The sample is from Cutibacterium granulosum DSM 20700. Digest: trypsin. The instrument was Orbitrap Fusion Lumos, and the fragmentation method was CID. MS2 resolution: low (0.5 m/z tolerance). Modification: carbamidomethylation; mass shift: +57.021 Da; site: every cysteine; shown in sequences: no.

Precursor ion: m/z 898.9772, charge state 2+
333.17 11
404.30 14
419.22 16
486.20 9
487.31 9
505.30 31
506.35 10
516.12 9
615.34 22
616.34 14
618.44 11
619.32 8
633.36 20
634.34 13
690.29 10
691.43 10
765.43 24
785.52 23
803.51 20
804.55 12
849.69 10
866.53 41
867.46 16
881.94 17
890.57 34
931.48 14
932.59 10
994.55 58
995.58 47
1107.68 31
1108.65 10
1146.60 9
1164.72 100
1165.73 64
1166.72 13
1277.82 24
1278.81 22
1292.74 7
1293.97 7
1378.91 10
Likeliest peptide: VGFDTLGLQTFLTAGEK 0.99
Molecular formula: C82H129N19O26; Calculated mass: 1795.9356 Da; Matched intensity: 84%; Backbone bonds with an ion: 12 of 16; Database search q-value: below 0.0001; Neutral mass: 1795.940 Da; Residues whose order the peaks leave open: G2-D4, G15-K17
Annotation:
333.17 11 y3
404.30 14 y4
419.22 16 b4
486.20 9 ?
487.31 9 y5-H2O
505.30 31 y5
506.35 10 y5 M+1
516.12 9 ?
615.34 22 b6-H2O
616.34 14 ?
618.44 11 y6
619.32 8 ?
633.36 20 b6
634.34 13 ?
690.29 10 b7 or y13++
691.43 10 ?
765.43 24 y7
785.52 23 b8-H2O
803.51 20 b8
804.55 12 b8 M+1
849.69 10 y16++
866.53 41 y8
867.46 16 y8 M+1
881.94 17 ?
890.57 34 ?
931.48 14 b9
932.59 10 b9 M+1
994.55 58 y9
995.58 47 y9 M+1
1107.68 31 y10
1108.65 10 y10 M+1
1146.60 9 y11-H2O
1164.72 100 y11
1165.73 64 y11 M+1
1166.72 13 ?
1277.82 24 y12
1278.81 22 y12 M+1
1292.74 7 b12
1293.97 7 ?
1378.91 10 y13